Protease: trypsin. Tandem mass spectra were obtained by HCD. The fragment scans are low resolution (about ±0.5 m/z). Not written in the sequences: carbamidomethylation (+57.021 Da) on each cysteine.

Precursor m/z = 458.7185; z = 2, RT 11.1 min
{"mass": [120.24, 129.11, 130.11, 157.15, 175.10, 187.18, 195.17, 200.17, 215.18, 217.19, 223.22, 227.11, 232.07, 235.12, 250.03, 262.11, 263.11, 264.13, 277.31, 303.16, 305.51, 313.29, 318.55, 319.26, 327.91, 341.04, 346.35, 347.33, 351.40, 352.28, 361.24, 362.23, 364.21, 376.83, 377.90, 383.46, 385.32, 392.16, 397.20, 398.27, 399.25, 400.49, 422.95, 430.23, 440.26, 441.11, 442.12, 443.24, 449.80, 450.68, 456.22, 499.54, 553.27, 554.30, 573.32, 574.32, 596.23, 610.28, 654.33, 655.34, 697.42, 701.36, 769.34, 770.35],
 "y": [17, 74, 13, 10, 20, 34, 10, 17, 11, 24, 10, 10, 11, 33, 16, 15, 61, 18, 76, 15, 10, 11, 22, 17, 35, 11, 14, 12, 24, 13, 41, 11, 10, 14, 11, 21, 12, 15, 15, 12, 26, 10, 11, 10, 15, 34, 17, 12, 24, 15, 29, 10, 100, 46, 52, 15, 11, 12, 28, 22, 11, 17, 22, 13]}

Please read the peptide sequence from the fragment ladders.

The uncharged mass of the precursor at m/z 458.7185 (2+) is 915.422 Da.

y ladder as read from the C-terminus, with water plus a proton (19.018) as the base:
y1 175.10: +156.08 = R
y2 262.11: +87.01 = S
y3 399.25: +137.14 = H
y4 456.22: +56.97 = G
y5 553.27: +97.05 = P
y6 654.33: +101.06 = T
y7 769.34: +115.01 = D
Difference between MH+ and the last y ion: 147.09 = F

b ions read from the N-terminal end; the starting point is a proton (1.007):
b2 263.11: +262.10 = possibly D + F, or D + M(+15.99), or M + M, or V + Y
b3 364.21: +101.10 = T

We match the spectrum to FDTPGHSR, calculated mass 915.420 Da.

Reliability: firm
Labelled peaks:
175.10	y(1)
262.11	y(2)
399.25	y(3)
456.22	y(4)
553.27	y(5)
277.31	y(5)²⁺
654.33	y(6)
327.91	y(6)²⁺
769.34	y(7)
385.32	y(7)²⁺
263.11	b(2)
364.21	b(3)
235.12	a(2)
449.80	parent-H2O²⁺
554.30	y(5) isotope
770.35	y(7) isotope